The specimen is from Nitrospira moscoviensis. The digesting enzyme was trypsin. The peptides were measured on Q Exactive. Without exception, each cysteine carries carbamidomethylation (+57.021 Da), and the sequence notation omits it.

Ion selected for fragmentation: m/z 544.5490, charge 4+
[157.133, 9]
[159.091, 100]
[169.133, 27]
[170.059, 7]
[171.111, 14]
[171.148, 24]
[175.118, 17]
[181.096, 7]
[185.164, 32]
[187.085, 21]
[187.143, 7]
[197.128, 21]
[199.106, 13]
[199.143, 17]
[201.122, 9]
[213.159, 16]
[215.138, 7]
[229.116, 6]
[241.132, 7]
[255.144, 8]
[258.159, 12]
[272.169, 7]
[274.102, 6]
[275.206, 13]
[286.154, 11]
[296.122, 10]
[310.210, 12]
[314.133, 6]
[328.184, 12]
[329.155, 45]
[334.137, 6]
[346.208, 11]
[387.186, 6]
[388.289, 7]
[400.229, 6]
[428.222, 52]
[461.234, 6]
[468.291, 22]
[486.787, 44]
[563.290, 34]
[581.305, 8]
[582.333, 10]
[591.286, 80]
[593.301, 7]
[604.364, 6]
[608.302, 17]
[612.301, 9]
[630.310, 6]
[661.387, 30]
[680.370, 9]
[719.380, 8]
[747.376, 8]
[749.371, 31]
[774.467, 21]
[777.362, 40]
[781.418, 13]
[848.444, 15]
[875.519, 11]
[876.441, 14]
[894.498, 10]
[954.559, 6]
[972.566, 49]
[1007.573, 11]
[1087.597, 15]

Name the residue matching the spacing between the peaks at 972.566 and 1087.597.
The residue mass of aspartate (D) is 115.027, which matches the gap of 115.031.

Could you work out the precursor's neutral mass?
2174.167 Da, which is the difference m/z − 1.00728 multiplied by 4.

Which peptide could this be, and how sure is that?
RGDVYWVVLDPTIGSEIKK
Estimated confidence: confident

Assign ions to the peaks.
159.091  imm(W)
171.111  int. IG
171.148  int. VV-CO
181.096  int. PT-H2O
185.164  int. VL-CO
187.143  int. TI-CO
197.128  int. TI-H2O
199.106  int. PT
199.143  int. VV
201.122  int. LD-CO
213.159  int. VL
215.138  int. TI
229.116  int. LD
258.159  int. WV-CO
274.102  int. GSE
275.206  y2
286.154  int. WV
296.122  int. DPT-H2O
314.133  int. DPT
328.184  int. VLD
329.155  b3
387.186  int. IGSE
388.289  y3
400.229  a4
428.222  b4
486.787  y9^2
563.290  a5
591.286  b5
593.301  b10-H2O^2
604.364  y5
661.387  y6
749.371  a6
774.467  y7
777.362  b6
875.519  y8
876.441  b7
954.559  y9-H2O
972.566  y9
1087.597  y10
Probable second peptide in the scan: TQKEGDSIIPVIITVYKDR (4+, m/z 544.55): y1 175.118, y4 581.305, y5 680.370, y6 781.418, y7 894.498